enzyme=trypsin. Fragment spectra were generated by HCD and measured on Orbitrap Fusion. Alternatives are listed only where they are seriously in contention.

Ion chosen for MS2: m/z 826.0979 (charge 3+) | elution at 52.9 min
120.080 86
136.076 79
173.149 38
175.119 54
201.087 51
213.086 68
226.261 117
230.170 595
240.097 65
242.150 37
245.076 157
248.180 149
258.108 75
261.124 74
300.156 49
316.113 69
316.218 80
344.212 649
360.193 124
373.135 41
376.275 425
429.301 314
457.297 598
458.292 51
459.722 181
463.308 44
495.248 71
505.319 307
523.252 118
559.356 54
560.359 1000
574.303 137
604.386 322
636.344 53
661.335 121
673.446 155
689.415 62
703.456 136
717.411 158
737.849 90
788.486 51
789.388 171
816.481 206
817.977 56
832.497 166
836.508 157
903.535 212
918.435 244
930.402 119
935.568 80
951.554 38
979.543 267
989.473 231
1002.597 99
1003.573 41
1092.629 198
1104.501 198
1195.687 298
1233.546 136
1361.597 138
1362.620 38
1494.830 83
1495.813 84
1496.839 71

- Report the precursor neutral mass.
  2475.272 Da, which is the difference m/z − 1.00728 multiplied by 3.

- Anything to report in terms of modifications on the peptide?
  Yep: a TMT 6/10/11-plex tag on the N-terminus and a TMT 6/10/11-plex tag on K18.

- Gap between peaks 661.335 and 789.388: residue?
  With a residue mass of 128.059, glutamine (Q) matches the gap of 128.053.

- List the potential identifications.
  (+229.16)-SQESQEADEQLVAEVVEK(+229.16) (confident)

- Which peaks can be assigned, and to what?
  376.275  y1
505.319  y2
604.386  y3
703.456  y4
832.497  y5
903.535  y6
1002.597  y7
574.303  b3
661.335  b4
789.388  b5
918.435  b6
989.473  b7
1104.501  b8
1233.546  b9
1361.597  b10
300.156  internal-VAE
316.113  internal-EAD
373.135  internal-DEQ
230.170  tag ion

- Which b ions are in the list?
  b3, b4, b5, b6, b7, b8, b9 and b10.

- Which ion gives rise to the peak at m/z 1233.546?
  m/z 1233.546 is identified as b9, representing the first 9 residues (SQESQEADE), charge 1+.